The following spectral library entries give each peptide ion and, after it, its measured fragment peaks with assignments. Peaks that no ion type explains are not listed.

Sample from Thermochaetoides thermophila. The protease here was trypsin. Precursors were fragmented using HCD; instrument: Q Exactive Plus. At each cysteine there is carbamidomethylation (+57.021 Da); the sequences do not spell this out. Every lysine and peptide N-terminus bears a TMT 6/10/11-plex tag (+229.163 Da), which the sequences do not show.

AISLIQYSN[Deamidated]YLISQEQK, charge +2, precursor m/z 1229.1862
    230.169/85 (whole tag)
    273.211/19 (a1+)
    301.206/49 (b1+)
    376.275/45 (y1+)
    386.295/14 (a2+)
    414.290/57 (b2+)
    473.328/12 (a3+)
    483.313/7 (b3-H2O+)
    486.320/5 (y2-H2O+)
    501.322/68 (b3+)
    504.332/42 (y2+)
    586.409/21 (a4+)
    596.396/31 (b4-H2O+)
    614.406/100 (b4+)
    633.375/27 (y3+)
    699.497/11 (a5+)
    727.490/74 (b5+)
    761.434/21 (y4+)
    827.551/9 (a6+)
    830.449/5 (y5-H2O+)
    848.466/63 (y5+)
    855.547/72 (b6+)
    961.549/32 (y6+)
    990.617/9 (a7+)
    1018.613/40 (b7+)
    1074.633/20 (y7+)
    1075.636/20 (y7+ isotope)
    1087.638/5 (b8-H2O+)
    1105.646/22 (b8+)
    1220.168/7 (precursor-H2O++)
    1220.668/65 (b9+)
    1237.695/77 (y8+)
    1352.716/25 (y9+)
    1383.732/16 (b10+)
    1439.750/22 (y10+)
    1440.753/23 (y10+ isotope)
    1602.819/12 (y11+)
    1713.855/5 (y12-NH3+)
    1730.879/8 (y12+)
Match confidence: 99%

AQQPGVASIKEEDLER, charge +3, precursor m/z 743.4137
    175.118/82 (y1+)
    230.169/82 (whole tag)
    273.211/13 (a1+)
    301.206/22 (b1+)
    417.244/84 (y3+)
    429.263/33 (b2+)
    532.271/15 (y4+)
    557.323/57 (b3+)
    661.316/12 (y5+)
    709.884/14 (y10++)
    711.393/26 (b5+)
    737.406/30 (precursor-H2O+++)
    737.739/45 (precursor-NH3+++)
    784.462/21 (b11++)
    790.356/13 (y6+)
    836.458/67 (y13++)
    848.987/15 (b12++)
    891.482/13 (y14-H2O++)
    900.488/22 (y14++)
    906.497/100 (b13++)
    956.004/16 (y15-NH3++)
    964.516/12 (y15++)
    968.527/10 (b8+)
    1027.557/58 (b15++)
    1347.718/11 (y9+)
    1418.756/13 (y10+)
    1671.893/16 (y13+)
Match confidence: 99%